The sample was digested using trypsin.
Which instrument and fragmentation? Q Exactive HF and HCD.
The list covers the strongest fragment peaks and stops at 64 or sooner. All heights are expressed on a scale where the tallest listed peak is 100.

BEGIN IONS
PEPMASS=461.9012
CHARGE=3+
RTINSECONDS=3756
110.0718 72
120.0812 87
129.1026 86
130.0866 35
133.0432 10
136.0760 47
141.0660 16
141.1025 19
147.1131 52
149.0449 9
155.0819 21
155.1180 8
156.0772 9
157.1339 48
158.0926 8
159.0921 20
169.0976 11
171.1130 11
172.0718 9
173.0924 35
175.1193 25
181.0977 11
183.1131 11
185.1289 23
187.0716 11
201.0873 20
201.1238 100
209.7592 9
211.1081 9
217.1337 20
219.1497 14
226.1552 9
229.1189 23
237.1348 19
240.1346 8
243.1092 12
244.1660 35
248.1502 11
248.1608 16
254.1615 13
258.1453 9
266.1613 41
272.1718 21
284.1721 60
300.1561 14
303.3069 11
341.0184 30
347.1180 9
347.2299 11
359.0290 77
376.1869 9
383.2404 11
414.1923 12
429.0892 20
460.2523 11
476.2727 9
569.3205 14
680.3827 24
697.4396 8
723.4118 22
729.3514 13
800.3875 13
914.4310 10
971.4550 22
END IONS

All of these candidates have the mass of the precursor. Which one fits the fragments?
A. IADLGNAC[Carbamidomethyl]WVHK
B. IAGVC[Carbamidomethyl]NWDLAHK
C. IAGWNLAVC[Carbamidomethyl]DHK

Option A, IADLGNAC[Carbamidomethyl]WVHK. For the b and y ions, the match counts are 10 for A, 3 for B and 3 for C.

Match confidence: confident
Matched peaks: immonium H at 110.0718; y1-H2O at 129.1026; y1-NH3 at 130.0866; immonium C(cam) at 133.0432; y1 at 147.1131; a2 at 157.1339; immonium W at 159.0921; b2 at 185.1289; internal-GNA at 243.1092; y2-H2O at 266.1613; y2 at 284.1721; b3 at 300.1561; y3 at 383.2404; y4 at 569.3205; y5 at 729.3514; y6 at 800.3875; y7 at 914.4310; y8 at 971.4550